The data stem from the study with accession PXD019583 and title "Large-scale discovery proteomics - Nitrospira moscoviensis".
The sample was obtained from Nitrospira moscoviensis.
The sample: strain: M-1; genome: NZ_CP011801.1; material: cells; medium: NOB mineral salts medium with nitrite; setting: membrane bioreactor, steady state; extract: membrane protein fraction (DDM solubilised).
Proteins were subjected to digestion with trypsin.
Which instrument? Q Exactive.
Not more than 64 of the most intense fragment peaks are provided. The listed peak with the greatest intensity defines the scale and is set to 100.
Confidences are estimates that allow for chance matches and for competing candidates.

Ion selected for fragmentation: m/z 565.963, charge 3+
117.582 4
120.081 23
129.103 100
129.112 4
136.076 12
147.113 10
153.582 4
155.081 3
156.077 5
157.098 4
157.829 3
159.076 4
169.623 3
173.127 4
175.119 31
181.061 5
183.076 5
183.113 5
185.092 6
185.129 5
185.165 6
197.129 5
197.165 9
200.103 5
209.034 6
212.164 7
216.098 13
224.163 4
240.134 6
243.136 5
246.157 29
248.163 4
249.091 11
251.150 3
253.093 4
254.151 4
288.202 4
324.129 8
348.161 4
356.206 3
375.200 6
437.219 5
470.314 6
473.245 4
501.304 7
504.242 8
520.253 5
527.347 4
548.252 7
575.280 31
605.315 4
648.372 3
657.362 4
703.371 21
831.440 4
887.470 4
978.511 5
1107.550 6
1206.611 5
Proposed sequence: KITM(+15.99)VEFQKAEEAR
ID confidence: 0.99
Modifications: oxidation on M4
Calculated mass: 1694.8662 Da
Matched intensity: 34%
Bonds covered: 10 of 13
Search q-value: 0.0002
Protein: Band 7 domain-containing protein (NITMOv2_1147, A0A0K2G9F0)
Precursor neutral mass: 1694.867 Da
Peak labels: 175.119 is y1 +R; 246.157 is y2 +A; 375.200 is y3 +E; 504.242 is y4 +E; 575.280 is y5 +A; 703.371 is y6 +K; 831.440 is y7 +Q; 978.511 is y8 +F; 1107.550 is y9 +E; 1206.611 is y10 +V; 473.245 is b4-NH3; 348.161 is internal TM(+15.99)V; 120.081 is imm F